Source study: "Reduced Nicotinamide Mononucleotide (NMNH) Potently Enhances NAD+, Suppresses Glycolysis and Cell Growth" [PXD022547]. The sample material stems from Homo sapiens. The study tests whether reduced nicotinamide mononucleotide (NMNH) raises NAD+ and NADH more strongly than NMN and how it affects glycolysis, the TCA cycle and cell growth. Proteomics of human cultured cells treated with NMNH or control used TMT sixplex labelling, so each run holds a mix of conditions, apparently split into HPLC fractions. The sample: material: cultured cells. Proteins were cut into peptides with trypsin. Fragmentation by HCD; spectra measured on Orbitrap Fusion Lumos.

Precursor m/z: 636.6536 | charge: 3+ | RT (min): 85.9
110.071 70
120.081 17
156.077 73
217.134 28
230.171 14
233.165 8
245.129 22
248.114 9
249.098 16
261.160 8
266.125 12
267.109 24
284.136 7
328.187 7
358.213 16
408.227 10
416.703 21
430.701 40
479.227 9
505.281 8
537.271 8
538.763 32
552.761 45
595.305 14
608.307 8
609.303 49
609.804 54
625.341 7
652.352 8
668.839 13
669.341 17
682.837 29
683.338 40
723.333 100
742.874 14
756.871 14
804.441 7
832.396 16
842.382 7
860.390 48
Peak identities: 156.08 is y1; 284.14 is y2; 804.44 is y6; 537.27 is b2; 608.31 is b3; 723.33 is b4; 860.39 is b5; 430.70 is b5^2; 479.23 is b6^2; 552.76 is b7^2; 609.30 is b8^2; 682.84 is b9^2; 266.13 is y2-H2O; 267.11 is y2-NH3; 842.38 is b5-H2O; 832.40 is a5; 217.13 is int. PF-CO; 233.17 is int. FL-CO; 245.13 is int. PF; 261.16 is int. FL; 358.21 is int. PFL; 408.23 is int. FLF; 505.28 is int. PFLF; 652.35 is int. PFLFF; 110.07 is imm H; 120.08 is imm F; 230.17 is tag ion; 609.80 is b8^2 isotope; 683.34 is b9^2 isotope
Best hit: (+229.16)-FC(+57.02)ADHPFLFFIQH (99%)
Mods: a TMT 6/10/11-plex tag on the N-terminus and carbamidomethylation on C2 | Monoisotopic mass: 1906.9392 Da | Explained intensity: 83% | Cleavages seen: 10 of 12 | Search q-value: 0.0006 | Precursor neutral mass: 1906.939 Da | Residues whose order the peaks leave open: F1-C2, F10-I11